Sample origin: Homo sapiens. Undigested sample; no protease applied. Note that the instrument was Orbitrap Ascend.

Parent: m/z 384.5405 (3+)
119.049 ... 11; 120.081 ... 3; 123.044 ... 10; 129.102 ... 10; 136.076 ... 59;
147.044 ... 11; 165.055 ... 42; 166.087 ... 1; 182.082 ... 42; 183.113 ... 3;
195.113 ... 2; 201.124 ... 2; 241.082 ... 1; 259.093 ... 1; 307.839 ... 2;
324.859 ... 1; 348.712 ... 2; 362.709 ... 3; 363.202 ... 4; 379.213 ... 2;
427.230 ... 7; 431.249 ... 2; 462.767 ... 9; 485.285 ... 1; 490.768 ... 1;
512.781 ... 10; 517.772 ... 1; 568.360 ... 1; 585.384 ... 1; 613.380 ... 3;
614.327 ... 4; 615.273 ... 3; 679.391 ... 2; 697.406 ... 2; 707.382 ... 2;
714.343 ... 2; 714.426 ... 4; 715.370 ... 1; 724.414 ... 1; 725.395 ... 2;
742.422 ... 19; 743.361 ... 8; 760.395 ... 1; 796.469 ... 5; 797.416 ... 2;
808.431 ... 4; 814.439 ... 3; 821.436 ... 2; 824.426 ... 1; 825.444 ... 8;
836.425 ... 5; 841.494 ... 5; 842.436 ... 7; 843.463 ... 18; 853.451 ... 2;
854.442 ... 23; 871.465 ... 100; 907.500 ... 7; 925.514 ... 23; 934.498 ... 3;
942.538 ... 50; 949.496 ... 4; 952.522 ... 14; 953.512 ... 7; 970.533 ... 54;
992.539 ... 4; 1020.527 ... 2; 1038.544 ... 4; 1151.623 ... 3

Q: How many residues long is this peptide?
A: Its length is 9 residues.

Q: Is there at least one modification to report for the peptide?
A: No, none.

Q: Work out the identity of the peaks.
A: 129.102 b2++, 136.076 immonium Y, 182.082 y1, 241.082 internal-EE-H2O, 259.093 internal-EE, 362.709 b6-H2O++, 363.202 b6-NH3++, 427.230 b7-H2O++, 485.285 internal-KREA, 585.384 a5, 613.380 b5, 714.426 a6, 724.414 b6-H2O, 725.395 b6-NH3, 742.422 b6, 853.451 b7-H2O, 854.442 b7-NH3, 871.465 b7, 942.538 a8, 952.522 b8-H2O, 953.512 b8-NH3, 970.533 b8

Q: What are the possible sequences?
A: KKREAEEVY, probability 0.99

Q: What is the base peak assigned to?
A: The peak at m/z 871.465 comes from b7, that is, the first 7 residues (KKREAEE), charge 1+.

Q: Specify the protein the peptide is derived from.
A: Putative RNA-binding protein Luc7-like 2 (LUC7L2, Q9Y383), residues 165 to 173.

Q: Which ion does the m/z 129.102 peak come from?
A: Identity of m/z 129.102: b2++ - the first 2 residues (KK), charge 2+.

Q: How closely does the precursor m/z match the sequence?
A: The mass error is +1.2 ppm, as the calculated m/z is 384.5400.